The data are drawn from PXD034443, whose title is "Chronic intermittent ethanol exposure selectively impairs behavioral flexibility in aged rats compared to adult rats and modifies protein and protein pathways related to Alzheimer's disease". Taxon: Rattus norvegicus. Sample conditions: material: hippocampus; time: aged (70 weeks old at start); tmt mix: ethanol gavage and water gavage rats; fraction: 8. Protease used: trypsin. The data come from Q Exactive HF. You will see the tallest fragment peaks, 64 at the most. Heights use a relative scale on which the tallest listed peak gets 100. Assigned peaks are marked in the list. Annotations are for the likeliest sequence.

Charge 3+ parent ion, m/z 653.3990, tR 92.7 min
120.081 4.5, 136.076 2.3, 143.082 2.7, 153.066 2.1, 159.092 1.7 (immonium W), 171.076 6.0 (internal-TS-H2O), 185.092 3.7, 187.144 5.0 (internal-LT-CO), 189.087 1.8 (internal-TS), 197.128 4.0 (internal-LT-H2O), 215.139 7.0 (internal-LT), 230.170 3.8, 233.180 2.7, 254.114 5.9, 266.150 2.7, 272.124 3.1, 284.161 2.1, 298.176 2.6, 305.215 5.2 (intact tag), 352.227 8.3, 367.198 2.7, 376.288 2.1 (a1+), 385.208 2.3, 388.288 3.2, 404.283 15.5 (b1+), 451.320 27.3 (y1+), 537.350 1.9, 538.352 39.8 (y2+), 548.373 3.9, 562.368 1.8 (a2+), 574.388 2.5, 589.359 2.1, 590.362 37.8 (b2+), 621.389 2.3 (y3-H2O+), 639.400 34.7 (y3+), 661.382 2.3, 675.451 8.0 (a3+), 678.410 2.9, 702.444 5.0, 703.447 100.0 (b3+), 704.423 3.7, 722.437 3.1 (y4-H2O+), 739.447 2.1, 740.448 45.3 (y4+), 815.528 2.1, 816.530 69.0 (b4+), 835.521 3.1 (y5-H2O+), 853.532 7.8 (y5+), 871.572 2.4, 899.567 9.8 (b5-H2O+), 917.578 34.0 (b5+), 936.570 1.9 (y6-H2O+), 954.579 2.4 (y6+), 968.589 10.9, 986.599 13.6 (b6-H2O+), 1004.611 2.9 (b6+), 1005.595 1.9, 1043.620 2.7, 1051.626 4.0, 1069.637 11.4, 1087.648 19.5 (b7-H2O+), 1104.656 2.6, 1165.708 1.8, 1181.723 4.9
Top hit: [TMTpro]-VWILTSTLTTSK[TMTpro]
Match confidence: 99%
Could also be: none close
Modifications: a TMTpro tag on the N-terminus and a TMTpro tag on K12
Precursor error: +0.3 ppm
Matched intensity: 80%
Bonds covered: 11 of 11
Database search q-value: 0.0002
Measured neutral mass: 1957.175 Da
Residues the ladder does not order: none